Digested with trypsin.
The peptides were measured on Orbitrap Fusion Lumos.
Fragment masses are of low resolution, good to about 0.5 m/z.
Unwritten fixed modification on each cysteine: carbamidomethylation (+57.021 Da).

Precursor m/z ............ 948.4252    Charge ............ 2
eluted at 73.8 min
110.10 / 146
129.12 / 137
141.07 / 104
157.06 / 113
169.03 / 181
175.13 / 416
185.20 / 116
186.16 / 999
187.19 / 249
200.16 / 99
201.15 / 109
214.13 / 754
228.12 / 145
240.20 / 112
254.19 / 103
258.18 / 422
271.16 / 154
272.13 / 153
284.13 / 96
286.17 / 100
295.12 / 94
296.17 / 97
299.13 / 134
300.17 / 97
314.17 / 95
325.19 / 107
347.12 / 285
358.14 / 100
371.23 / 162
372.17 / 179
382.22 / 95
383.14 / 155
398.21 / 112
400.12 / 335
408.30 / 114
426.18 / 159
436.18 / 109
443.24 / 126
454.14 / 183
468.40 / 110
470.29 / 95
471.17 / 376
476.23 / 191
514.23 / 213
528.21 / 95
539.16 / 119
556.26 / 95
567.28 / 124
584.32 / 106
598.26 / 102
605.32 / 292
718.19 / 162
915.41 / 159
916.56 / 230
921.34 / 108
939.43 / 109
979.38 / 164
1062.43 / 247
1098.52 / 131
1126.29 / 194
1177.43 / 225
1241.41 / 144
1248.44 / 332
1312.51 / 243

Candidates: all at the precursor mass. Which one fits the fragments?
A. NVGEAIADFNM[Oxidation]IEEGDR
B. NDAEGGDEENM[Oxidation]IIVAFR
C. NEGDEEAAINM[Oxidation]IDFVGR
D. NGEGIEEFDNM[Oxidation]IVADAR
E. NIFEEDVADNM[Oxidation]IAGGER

A, peptide NVGEAIADFNM[Oxidation]IEEGDR.

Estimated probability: 99%
Peak identities: 175.13 = y1, 347.12 = y3, 476.23 = y4, 605.32 = y5, 718.19 = y6, 979.38 = y8, 1241.41 = y10, 1312.51 = y11, 214.13 = b2, 271.16 = b3, 400.12 = b4, 471.17 = b5, 584.32 = b6, 157.06 = y1-H2O, 382.22 = b4-H2O, 383.14 = b4-NH3, 454.14 = b5-NH3, 567.28 = b6-NH3, 186.16 = a2, 372.17 = a4, 443.24 = a5, 556.26 = a6, 939.43 = precursor-H2O++